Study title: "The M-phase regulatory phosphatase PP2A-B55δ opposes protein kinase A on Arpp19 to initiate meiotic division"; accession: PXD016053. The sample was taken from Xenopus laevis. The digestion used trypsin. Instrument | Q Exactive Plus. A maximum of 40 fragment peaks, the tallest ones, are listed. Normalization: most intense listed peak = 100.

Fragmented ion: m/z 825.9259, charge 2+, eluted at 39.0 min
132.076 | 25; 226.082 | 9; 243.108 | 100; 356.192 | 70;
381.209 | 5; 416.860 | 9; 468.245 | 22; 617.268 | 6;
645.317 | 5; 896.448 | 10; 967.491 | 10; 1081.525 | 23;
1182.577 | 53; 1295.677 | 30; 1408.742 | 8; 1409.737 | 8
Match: NQLITNANNTVSSFK
Confidence: 0.99
Elemental formula: C70H115N21O25 | Bonds covered: 8 of 14 | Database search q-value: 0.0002 | Neutral mass: 1649.837 Da | Residues whose order the peaks leave open: N1-Q2, N8-V11, S13-K15
Fragment ions: 381.209: y3, 468.245: y4, 896.448: y8, 967.491: y9, 1081.525: y10, 1182.577: y11, 1295.677: y12, 1408.742: y13, 243.108: b2, 356.192: b3, 226.082: b2-NH3, 1409.737: y13 isotope